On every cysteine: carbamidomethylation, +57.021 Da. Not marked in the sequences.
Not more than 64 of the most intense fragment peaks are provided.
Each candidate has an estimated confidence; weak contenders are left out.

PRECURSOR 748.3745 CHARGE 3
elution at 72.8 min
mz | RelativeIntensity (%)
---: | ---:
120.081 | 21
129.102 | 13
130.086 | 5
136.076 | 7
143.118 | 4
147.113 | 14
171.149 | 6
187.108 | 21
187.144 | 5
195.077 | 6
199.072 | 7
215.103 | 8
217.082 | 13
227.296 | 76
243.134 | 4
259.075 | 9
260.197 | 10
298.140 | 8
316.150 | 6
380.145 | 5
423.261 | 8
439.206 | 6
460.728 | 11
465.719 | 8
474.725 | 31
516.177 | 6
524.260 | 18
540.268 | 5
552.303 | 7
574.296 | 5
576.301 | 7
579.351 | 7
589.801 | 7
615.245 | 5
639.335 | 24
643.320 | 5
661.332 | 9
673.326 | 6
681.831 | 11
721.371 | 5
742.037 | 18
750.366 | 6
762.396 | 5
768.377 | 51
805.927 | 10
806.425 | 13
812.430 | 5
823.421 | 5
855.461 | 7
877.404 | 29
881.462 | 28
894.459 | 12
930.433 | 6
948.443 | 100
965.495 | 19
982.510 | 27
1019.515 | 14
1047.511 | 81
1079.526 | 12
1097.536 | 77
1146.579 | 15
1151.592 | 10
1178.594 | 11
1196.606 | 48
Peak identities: y1 +K 147.113, y2 +L 260.197, y3 +Y 423.261, y4 +E 552.303, y5 +S 639.335, y6 +E 768.377, y7 +L 881.462, y8 +T 982.510, y9 +D 1097.536, y10 +V 1196.606, b5 661.332, b7 +SE 877.404, b7++ 439.206, b8 +A 948.443, b8++ 474.725, b9 +V 1047.511, b9++ 524.260, b10 +V 1146.579, b12++ +DT 681.831, y1-H2O 129.102, y1-NH3 130.086, y6-H2O 750.366, y9-H2O 1079.526, y9-H2O++ 540.268, y10-H2O 1178.594, y10-H2O++ 589.801, b5-H2O 643.320, b8-H2O 930.433, b8-H2O++ 465.719, a9 1019.515, internal-VS 187.108, internal-SE-H2O 199.072, internal-VD 215.103, internal-SE 217.082, internal-LE 243.134, internal-EVS-H2O 298.140, internal-EVS 316.150, internal-SEY 380.145, imm. F 120.081, imm. Y 136.076
Possible sequences:
  EFREVSEAVVDTLESEYLK 0.99
Modified residues: none; Chemical formula: C99H155N23O36; Calculated monoisotopic mass: 2242.1005 Da; Precursor mass error: +0.5 ppm; Intensity explained: 75%; Bonds covered: 13 of 18; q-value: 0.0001; Protein match: Basement membrane-specific heparan sulfate proteoglycan core protein (HSPG2, P98160); Protein positions: 107-125; Residues whose order the peaks leave open: E1-V5, S6-E7

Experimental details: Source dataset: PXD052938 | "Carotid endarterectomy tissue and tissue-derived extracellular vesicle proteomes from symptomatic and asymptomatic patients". The sample originates from Homo sapiens. Proteolysis was carried out with trypsin. Mass spectrometer: Orbitrap Exploris 480. Fragmentation method: HCD.